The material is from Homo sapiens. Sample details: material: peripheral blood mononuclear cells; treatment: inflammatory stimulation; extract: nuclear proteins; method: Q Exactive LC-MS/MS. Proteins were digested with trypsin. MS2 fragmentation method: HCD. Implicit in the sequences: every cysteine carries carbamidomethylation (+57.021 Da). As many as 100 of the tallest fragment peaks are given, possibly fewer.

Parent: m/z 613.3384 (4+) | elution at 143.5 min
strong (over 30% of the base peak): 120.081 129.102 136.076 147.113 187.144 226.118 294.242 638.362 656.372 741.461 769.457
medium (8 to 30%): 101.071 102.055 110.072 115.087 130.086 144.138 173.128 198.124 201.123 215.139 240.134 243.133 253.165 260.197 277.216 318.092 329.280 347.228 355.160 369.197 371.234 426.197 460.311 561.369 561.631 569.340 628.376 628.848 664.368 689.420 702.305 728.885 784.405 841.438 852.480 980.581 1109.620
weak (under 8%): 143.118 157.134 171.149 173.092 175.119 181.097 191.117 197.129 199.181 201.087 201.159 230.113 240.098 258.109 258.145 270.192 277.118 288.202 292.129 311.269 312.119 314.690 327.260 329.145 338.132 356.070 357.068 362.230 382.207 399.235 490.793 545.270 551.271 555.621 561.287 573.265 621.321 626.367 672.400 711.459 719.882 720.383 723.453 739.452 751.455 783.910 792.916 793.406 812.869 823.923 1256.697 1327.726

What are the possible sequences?
IRELGSLPQEAFEKYQTLSLK
Confidence: 99%

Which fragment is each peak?
  741.46 a7
  656.37 b6
  129.10 y1-18
  769.46 b7
  226.12 int PQ
  638.36 b6-18
  120.08 imm F
  187.14 int TL-28
  147.11 y1
  136.08 imm Y
  852.48 y7
  130.09 y1-17
  347.23 y3
  628.38 a6
  355.16 int PQE
  215.14 int TL
  198.12 int PQ-28
  784.41 y13-17^2+
  240.13 int EK-18
  689.42 y6
  426.20 int PQEA
  260.20 y2
  841.44 y14^2+
  980.58 y8
  101.07 imm Q
  728.89 y12^2+
  569.34 b5
  173.13 int SL-28
  102.06 imm E
  1109.62 y9
  253.17 b2-17
  460.31 y4
  664.37 y11^2+
  243.13 int EL
  628.85 y10^2+
  201.12 int SL
  702.31 int PQEAFE
  277.12 int FE
  201.09 int EA
  191.12 b3-18^2+
  258.11 int QE
  382.21 b3-17
  292.13 int YQ
  490.79 y8^2+
  783.91 y13-18^2+
  329.15 int QEA
  573.27 int PQEAF
  720.38 y12-18^2+ isotope
  270.19 b2
  230.11 int QT
  719.88 y12-18^2+
  399.24 b3
  258.15 int EK
  1256.70 y10
  792.92 y13^2+
  173.09 int EA-28
  197.13 int TL-18
  240.10 int QE-18
  1327.73 y11

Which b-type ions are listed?
b2, b3, b5, b6 and b7.

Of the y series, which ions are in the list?
y1, y2, y3, y4, y6, y7, y8, y9, y10, y11, y12, y13 and y14.